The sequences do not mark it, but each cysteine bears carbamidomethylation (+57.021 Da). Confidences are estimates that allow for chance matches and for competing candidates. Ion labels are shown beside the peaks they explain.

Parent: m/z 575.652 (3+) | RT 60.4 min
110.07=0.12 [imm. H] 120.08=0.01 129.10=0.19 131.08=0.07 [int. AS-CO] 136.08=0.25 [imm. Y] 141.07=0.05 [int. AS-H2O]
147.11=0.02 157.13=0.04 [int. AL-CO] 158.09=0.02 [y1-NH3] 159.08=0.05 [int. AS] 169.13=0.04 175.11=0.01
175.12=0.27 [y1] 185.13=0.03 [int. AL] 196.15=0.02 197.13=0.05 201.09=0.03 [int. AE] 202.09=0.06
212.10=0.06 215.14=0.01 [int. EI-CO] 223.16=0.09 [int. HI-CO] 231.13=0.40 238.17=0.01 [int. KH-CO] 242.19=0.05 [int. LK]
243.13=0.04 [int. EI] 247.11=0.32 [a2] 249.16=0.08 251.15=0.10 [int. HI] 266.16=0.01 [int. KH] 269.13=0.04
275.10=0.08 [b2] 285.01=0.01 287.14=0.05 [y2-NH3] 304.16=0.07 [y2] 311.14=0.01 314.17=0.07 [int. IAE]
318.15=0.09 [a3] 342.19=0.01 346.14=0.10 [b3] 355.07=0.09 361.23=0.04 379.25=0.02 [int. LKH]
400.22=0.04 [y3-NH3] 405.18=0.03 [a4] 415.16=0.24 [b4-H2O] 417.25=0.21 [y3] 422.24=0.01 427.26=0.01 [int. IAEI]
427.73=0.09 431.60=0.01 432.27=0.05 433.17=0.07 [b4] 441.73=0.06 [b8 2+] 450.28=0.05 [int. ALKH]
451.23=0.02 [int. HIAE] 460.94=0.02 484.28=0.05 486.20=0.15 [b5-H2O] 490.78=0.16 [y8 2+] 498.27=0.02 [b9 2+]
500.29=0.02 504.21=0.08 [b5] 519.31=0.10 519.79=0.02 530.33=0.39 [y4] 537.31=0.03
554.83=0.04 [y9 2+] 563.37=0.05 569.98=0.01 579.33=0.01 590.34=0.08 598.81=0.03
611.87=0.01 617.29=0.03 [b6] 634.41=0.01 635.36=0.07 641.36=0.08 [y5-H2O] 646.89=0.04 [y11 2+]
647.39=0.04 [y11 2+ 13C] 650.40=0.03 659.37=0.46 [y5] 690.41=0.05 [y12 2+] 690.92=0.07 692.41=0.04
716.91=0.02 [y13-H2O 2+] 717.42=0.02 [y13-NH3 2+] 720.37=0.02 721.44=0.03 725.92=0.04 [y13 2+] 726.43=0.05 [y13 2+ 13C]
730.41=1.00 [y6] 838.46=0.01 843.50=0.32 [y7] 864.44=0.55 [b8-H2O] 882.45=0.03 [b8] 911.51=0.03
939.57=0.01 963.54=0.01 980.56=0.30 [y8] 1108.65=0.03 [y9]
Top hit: (-17.03)-QYASALKHIAEIIER
Confidence: confident
Not ruled out: none close
Modifications: cyclisation to pyroglutamate on the N-terminus; Molecular formula: C78H125N21O23; Calculated mass: 1723.9257 Da; Explained intensity: 76%; Residues whose order the peaks leave open: Q1-Y2

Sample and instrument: The biological source of the sample is Homo sapiens. Digested with trypsin. The experiment used HCD for fragmentation.